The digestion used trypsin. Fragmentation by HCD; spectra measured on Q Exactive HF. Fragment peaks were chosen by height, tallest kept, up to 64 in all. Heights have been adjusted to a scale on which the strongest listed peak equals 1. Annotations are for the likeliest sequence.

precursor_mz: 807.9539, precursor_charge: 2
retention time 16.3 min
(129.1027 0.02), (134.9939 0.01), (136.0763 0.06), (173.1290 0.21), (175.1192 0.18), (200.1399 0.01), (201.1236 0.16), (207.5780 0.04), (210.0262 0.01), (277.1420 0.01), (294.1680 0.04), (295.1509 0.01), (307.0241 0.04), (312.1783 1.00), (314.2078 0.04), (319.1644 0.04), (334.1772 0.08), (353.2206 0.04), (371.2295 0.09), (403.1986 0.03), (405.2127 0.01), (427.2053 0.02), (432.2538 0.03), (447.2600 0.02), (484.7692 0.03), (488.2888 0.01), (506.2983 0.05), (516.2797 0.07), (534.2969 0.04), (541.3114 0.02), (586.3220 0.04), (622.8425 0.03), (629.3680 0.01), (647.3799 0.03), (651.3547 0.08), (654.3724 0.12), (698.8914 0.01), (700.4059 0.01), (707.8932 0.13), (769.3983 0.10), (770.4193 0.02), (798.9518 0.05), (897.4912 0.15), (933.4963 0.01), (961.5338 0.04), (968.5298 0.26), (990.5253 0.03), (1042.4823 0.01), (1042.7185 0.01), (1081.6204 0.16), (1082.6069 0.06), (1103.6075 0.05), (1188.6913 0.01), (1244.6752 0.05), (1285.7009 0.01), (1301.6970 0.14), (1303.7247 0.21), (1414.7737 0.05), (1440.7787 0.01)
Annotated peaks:
175.12  y1
312.18  y2
427.21  y3
654.37  y5
769.40  y6
897.49  y7
968.53  y8
484.77  y8 2+
1081.62  y9
541.31  y9 2+
1244.68  y10
622.84  y10 2+
1301.70  y11
651.35  y11 2+
1414.77  y12
707.89  y12 2+
201.12  b2
314.21  b3
371.23  b4
534.30  b5
647.38  b6
961.53  b9
1188.69  b11
1303.72  b12
1440.78  b13
294.17  y2-H2O
295.15  y2-NH3
698.89  y12-H2O 2+
353.22  b4-H2O
516.28  b5-H2O
629.37  b6-H2O
700.41  b7-H2O
1285.70  b12-H2O
173.13  a2
506.30  a5
798.95  precursor-H2O 2+
200.14  int. AK
334.18  int. LGY
405.21  int. GYLA
447.26  int. ILGY
136.08  Imm-Y
Top hit: SILGYLAKDKVDHR
Posterior probability: 0.99
Mods: none
Formula: C72H119N21O21
Monoisotopic mass: 1613.8889 Da
Mass error: +2.7 ppm
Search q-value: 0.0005
Stretches of unproven order: S1-I2, K10-V11